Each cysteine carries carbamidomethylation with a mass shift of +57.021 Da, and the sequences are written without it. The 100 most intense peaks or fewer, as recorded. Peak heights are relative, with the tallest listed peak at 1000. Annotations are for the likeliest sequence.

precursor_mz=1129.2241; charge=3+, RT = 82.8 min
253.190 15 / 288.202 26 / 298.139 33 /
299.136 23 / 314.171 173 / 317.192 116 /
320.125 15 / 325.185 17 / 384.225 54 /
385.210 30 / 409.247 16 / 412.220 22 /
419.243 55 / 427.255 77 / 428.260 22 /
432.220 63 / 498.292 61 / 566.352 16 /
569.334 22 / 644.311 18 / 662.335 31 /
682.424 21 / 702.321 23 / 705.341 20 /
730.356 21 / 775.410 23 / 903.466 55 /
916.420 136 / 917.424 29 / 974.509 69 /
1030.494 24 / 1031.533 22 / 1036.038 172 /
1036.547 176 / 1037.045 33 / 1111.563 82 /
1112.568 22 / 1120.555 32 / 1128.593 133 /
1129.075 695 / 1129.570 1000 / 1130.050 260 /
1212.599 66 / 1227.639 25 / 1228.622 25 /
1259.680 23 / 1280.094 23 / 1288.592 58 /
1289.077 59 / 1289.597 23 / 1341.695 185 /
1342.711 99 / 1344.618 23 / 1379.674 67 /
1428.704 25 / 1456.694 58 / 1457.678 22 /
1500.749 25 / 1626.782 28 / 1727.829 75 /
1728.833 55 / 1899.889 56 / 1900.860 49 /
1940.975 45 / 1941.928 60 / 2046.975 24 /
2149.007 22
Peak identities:
- int PEA, 298.139
- b_3+, 314.171
- int FGD, 320.125
- int IAAQ, 384.225
- b_4-H2O+, 409.247
- y_3+, 419.243
- b_4+, 427.255
- b_4+ M+1, 428.260
- y_5-H2O+, 644.311
- y_5+, 662.335
- b_7+, 682.424
- y_6+, 775.410
- y_7+, 903.466
- y_8+, 974.509
- y_9+, 1111.563
- y_9+ M+1, 1112.568
- y_10+, 1212.599
- y_23-NH3++, 1280.094
- y_23++, 1288.592
- y_12+, 1456.694
- y_14+, 1626.782
- y_15+, 1727.829
- y_15+ M+1, 1728.833
- y_17+, 1899.889
- y_18+, 2046.975
Suggested sequence: LGE[Methyl]LIAAQPEAMTFGDTGLDETHAQIQDLMR - 85%
Mods: methylation on E3; Formula: C145H233N39O50S2; Monoisotopic mass: 3384.6330 Da; Share of listed intensity explained: 23%; Protein: Acyl-CoA dehydrogenase domain-containing protein (HYPDE_23628, N0B796); Location: 154-184; Order not shown by the fragments: L1-E3, I5-A7, P9-T13, G15-D16, G18-L19, D20-E21, Q27-D28, L29-R31

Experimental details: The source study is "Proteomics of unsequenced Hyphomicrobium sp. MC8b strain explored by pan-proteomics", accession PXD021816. The origin of the sample is Hyphomicrobium sp. MC8b. The sample: strain: MC8b; material: cells; medium: mineral minimal medium; time: exponential phase; genome: PRJEB40967. The digesting enzyme was trypsin. Instrument for these spectra: Q Exactive HF.